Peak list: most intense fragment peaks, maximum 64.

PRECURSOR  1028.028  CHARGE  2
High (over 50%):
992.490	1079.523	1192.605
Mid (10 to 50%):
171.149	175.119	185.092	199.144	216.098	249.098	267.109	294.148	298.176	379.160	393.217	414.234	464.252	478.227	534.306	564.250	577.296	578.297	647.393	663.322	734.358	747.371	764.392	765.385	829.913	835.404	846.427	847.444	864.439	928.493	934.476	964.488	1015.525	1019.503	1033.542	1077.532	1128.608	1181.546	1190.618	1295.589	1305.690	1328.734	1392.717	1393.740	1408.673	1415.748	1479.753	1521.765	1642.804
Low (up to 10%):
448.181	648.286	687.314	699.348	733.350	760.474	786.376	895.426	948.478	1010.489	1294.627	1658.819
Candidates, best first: not identified
Observed mass: 2054.041 Da

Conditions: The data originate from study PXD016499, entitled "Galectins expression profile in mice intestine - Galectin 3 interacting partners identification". The sample was taken from Mus musculus. Conditions of this sample: strain: C57BL/6; material: jejunum enterocytes. enzyme=trypsin. Ions fragmented via HCD.